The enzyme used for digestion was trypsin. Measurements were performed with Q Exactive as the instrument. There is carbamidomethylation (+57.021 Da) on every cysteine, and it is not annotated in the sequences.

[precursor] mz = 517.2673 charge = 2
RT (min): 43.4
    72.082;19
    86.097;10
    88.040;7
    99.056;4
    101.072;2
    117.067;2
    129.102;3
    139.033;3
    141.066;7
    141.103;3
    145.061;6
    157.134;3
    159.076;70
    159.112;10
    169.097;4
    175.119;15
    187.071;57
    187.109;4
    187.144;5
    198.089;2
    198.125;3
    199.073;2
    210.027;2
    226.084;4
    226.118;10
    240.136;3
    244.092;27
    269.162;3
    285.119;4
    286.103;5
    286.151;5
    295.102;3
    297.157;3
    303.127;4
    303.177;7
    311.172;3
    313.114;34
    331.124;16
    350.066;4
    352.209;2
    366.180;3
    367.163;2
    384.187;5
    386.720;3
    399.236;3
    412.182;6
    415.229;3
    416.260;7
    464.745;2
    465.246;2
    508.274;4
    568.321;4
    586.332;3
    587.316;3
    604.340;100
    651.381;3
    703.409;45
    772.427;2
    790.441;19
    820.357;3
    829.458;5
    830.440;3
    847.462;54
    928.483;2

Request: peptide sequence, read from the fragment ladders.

The precursor, m/z 517.2673 with charge state 2+, has neutral mass 1032.520 Da.

From the C-terminus, the y series, with water plus one proton (19.018) as its origin:
y1 175.119: +156.101 = R
y2 303.177: +128.058 = Q
y3 416.260: +113.083 = L/I
y5 604.340: +188.080 = perhaps G + M, or S + T (order unknown)
y6 703.409: +99.069 = V
y7 790.441: +87.032 = S
y8 847.462: +57.021 = G
MH+ exceeds the last y ion by 186.07, corresponding to perhaps W, or A + D, or E + G (order unknown)

b series, N-terminal end first, starting from the mass of a proton (1.007):
b ion 187.071: +186.064 = perhaps W, or A + D, or E + G (order unknown)
b ion 244.092: +57.021 = G
b ion 331.124: +87.032 = S

That gives [186.064 Da]GSV[188.080 Da]LQR; these steps do not settle the rest. Any L could be I.

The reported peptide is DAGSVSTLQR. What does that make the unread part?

- DA: calculated 186.064, observed 186.064
- ST: calculated 188.080, observed 188.080
Peptide mass: 1032.520 Da (calculated).

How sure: 0.99
Annotation:
| m/z | ion |
|---|---|
| 175.119 | y1 |
| 303.177 | y2 |
| 416.260 | y3 |
| 604.340 | y5 |
| 703.409 | y6 |
| 352.209 | y6 2+ |
| 790.441 | y7 |
| 847.462 | y8 |
| 187.071 | b2 |
| 244.092 | b3 |
| 331.124 | b4 |
| 286.151 | y2-NH3 |
| 399.236 | y3-NH3 |
| 586.332 | y5-H2O |
| 587.316 | y5-NH3 |
| 772.427 | y7-H2O |
| 386.720 | y7-H2O 2+ |
| 829.458 | y8-H2O |
| 830.440 | y8-NH3 |
| 415.229 | y8-H2O 2+ |
| 226.084 | b3-H2O |
| 313.114 | b4-H2O |
| 412.182 | b5-H2O |
| 88.040 | a1 |
| 159.076 | a2 |
| 303.127 | a4 |
| 117.067 | internal-GS-CO |
| 145.061 | internal-GS |
| 159.112 | internal-SV-CO |
| 169.097 | internal-SV-H2O |
| 187.109 | internal-SV |
| 72.082 | imm(V) |
| 86.097 | imm(L/I) |
| 101.072 | imm(Q) |